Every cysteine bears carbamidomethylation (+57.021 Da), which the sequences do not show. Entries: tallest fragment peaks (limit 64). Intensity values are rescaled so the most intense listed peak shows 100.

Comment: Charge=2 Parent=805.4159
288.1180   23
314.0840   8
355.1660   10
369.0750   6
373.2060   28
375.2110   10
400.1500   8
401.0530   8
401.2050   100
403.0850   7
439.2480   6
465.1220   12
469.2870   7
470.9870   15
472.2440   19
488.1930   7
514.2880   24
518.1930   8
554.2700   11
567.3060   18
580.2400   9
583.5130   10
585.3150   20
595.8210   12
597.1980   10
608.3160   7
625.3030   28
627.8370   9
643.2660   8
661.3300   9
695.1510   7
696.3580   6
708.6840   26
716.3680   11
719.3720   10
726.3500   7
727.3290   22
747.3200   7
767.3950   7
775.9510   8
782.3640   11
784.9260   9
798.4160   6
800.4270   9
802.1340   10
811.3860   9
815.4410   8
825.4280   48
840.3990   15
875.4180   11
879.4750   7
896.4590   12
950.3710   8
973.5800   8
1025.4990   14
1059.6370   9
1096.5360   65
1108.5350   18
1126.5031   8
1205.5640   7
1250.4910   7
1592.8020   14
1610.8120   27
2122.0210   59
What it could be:
1. TADLIAEAVTAMEFK	confident
Modifications: none
Formula: C71H116N16O24S
Mass error: +6.4 ppm
Backbone bonds with an ion: 10 of 14
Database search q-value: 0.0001
Observed mass: 1608.817 Da
Fragment annotation: b3 288.1180, a4 373.2060, b4 401.2050, b5 514.2880, y4 554.2700, b6-18 567.3060, b6 585.3150, y5 625.3030, b7-18 696.3580, y13(2+) 719.3720, y6 726.3500, b8-18 767.3950, y7 825.4280, y8 896.4590, y9 1025.4990, y10 1096.5360

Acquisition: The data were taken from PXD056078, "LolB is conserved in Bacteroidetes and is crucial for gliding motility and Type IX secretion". The sample was prepared from Flavobacterium johnsoniae. Digest: trypsin. Mass spectrometer used: timsTOF Pro.